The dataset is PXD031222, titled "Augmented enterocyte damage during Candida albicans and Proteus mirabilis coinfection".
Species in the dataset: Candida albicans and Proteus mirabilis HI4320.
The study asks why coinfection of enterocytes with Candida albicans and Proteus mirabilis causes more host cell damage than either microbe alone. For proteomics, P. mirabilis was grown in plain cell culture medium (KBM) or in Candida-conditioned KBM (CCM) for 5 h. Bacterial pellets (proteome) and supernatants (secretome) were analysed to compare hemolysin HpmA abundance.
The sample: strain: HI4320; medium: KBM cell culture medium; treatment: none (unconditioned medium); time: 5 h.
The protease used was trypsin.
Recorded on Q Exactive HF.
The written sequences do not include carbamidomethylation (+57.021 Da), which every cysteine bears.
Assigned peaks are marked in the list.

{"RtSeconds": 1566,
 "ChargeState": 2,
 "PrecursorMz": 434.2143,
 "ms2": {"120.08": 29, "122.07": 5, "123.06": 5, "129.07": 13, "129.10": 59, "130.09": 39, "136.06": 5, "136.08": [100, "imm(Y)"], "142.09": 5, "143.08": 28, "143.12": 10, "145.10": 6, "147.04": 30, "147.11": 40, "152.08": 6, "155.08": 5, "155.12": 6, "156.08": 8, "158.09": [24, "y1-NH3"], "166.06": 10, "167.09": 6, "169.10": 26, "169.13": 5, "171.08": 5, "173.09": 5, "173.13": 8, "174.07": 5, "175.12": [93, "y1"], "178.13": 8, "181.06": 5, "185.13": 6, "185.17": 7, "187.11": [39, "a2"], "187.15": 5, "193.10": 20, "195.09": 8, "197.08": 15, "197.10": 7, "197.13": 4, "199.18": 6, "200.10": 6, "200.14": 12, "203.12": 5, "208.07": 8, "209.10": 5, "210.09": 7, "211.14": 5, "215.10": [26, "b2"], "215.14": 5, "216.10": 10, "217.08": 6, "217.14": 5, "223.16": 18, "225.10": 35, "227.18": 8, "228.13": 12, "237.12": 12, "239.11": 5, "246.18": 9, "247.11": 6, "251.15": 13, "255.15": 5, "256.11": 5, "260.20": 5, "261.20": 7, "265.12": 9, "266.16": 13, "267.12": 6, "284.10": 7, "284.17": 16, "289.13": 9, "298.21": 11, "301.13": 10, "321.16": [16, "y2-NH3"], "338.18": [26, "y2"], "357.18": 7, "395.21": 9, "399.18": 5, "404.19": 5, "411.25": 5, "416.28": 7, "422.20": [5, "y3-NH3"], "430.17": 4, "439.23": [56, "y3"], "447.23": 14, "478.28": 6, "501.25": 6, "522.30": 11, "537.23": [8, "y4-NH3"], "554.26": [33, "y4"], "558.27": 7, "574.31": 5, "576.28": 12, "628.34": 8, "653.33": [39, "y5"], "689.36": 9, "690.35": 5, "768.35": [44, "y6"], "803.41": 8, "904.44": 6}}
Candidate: VDVDTYR
Posterior probability: 99%
Elemental formula: C37H58N10O14
Theoretical neutral mass: 866.4134 Da
Precursor mass error: +0.7 ppm
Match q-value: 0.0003
Protein match: Probable 4-deoxy-4-formamido-L-arabinose-phosphoundecaprenol deformylase ArnD (arnD, B4ETL8)
Position in protein: 8-14
Precursor neutral mass: 866.414 Da
Residues the ladder does not order: none